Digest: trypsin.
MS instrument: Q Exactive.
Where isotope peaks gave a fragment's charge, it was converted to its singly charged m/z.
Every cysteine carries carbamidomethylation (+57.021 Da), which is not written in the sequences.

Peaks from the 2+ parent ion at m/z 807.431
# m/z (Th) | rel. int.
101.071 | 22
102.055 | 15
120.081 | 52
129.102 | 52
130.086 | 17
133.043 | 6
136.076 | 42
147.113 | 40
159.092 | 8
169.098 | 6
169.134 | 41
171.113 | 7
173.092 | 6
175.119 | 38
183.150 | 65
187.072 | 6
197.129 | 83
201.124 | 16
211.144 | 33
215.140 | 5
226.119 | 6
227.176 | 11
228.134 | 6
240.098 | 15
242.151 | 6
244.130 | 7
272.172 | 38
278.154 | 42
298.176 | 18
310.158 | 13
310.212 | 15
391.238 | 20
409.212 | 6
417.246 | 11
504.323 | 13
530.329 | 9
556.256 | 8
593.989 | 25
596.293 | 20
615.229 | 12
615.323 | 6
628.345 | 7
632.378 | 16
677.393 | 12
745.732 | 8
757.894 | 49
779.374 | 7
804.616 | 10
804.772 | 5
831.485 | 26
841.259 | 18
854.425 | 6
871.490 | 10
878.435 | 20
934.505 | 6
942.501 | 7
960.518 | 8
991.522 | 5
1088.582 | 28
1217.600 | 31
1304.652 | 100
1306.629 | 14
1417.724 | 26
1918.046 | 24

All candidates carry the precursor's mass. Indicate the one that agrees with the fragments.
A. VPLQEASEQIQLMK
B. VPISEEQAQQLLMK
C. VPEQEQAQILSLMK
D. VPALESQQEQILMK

Final answer: B, VPISEEQAQQLLMK.

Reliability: very high
Annotated peaks: 101.071 -> immonium Q; 102.055 -> immonium E; 129.102 -> y1-H2O; 130.086 -> y1-NH3; 147.113 -> y1; 169.134 -> a2; 183.150 -> PI-CO internal; 197.129 -> b2; 201.124 -> IS internal; 211.144 -> PI internal; 227.176 -> LL internal; 242.151 -> QL internal; 278.154 -> y2; 298.176 -> PIS internal; 310.212 -> b3; 391.238 -> y3; 504.323 -> y4; 632.378 -> y5; 757.894 -> y13 2+; 831.485 -> y7; 854.425 -> b8; 942.501 -> y8-NH3; 1088.582 -> y9; 1217.600 -> y10; 1304.652 -> y11; 1417.724 -> y12